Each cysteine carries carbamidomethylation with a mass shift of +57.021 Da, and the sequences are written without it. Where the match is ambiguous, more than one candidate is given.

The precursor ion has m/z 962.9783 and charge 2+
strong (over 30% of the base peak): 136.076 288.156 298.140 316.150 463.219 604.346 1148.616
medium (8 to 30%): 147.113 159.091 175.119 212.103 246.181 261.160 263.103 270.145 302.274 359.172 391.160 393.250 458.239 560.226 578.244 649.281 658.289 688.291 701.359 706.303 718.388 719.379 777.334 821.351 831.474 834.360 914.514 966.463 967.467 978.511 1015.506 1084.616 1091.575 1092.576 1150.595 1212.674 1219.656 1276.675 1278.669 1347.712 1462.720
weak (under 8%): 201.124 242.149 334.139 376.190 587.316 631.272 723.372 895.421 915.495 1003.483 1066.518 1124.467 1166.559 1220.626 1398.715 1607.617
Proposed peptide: (+27.99)-SSIFDAGAGIM(+15.99)LNPNFVK (high, 90%)
Monoisotopic mass: 1923.9400 Da; Share of listed intensity explained: 74%; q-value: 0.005; Protein: Glyceraldehyde-3-phosphate dehydrogenase (GAP, D7FSU9); Position in protein: 335-352; Protein's organism: Ectocarpus siliculosus; Order not fixed by the main ion series: S1-I3, P14-N15
Peak annotations:
316.150 → b3
604.346 → y5
298.140 → b3-H2O
1148.616 → y10
463.219 → b4
288.156 → a3
718.388 → y6
706.303 → b7
978.511 → y8
578.244 → b5
1276.675 → y12
1212.674 → y12-CH4SO
1084.616 → y10-CH4SO
649.281 → b6
831.474 → y7
147.113 → y1
359.172 → internal PNF
834.360 → b9
914.514 → y8-CH4SO
263.103 → internal FD
1347.712 → y13
246.181 → y2
777.334 → b8
212.103 → internal NP
1219.656 → y11
391.160 → internal FDAG
688.291 → b7-H2O
393.250 → y3
458.239 → internal PNFV
701.359 → y6-NH3
1462.720 → y14
261.160 → internal IF
201.124 → internal SI
376.190 → internal IFD
631.272 → b6-H2O
242.149 → internal AGI
334.139 → internal FDA
587.316 → y5-NH3

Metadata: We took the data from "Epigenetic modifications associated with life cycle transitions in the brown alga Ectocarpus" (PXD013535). The biological source of the sample is Ectocarpus siliculosus. Sample conditions: strain: Ec32; material: histones from isolated nuclei; extract: acid-extracted histones, SDS-PAGE gel band, protease digest. The protease here was trypsin. Data were collected with HCD fragmentation on Q Exactive HF-X.